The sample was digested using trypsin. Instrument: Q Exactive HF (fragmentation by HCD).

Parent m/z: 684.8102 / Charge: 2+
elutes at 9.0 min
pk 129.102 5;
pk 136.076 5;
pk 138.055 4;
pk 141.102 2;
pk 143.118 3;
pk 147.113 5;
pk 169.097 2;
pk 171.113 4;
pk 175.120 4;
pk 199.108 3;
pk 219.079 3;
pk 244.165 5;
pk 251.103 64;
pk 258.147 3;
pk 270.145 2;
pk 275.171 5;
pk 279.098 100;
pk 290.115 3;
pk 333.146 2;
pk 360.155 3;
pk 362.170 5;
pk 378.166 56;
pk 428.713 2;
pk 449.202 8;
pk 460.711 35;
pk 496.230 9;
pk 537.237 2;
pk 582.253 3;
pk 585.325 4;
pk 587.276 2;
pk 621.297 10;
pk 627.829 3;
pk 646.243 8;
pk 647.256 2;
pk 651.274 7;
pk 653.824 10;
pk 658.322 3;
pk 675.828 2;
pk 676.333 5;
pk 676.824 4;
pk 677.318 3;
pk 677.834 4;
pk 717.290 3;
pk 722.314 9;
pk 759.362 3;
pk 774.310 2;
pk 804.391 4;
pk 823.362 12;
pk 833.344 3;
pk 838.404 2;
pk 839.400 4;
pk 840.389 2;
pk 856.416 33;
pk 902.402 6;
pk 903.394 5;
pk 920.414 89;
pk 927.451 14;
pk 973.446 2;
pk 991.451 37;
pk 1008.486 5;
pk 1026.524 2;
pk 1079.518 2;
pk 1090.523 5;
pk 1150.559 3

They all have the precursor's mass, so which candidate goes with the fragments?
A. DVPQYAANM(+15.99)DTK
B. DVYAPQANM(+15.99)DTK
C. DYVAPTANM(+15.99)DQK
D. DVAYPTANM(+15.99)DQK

Best fit: C
Tally of matched b and y ions: 1 for A, 8 for B, 14 for C and 9 for D.

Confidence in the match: secure, 99%
Ions assigned: 129.102: y1-H2O, 136.076: imm. Y, 141.102: internal AP-CO, 143.118: internal VA-CO, 147.113: y1, 169.097: internal AP, 171.113: internal VA, 199.108: internal PT, 251.103: a2, 258.147: y2-NH3, 270.145: internal APT, 275.171: y2, 279.098: b2, 360.155: b3-H2O, 378.166: b3, 428.713: y8-CH4SO 2+, 449.202: b4, 460.711: y8 2+, 496.230: y9 2+, 537.237: y4, 587.276: y5-CH4SO, 651.274: y5, 722.314: y6, 759.362: y7-CH4SO, 823.362: y7, 856.416: y8-CH4SO, 902.402: y8-H2O, 903.394: y8-NH3, 920.414: y8, 927.451: y9-CH4SO, 973.446: y9-H2O, 991.451: y9, 1026.524: y10-CH4SO, 1090.523: y10
Likely also present: AM(+15.99)AAGFGTNANATR [z=2] - 175.120: y1, 219.079: b2, 290.115: b3, 804.391: y8, 1008.486: y10, 1079.518: y11, 1150.559: y12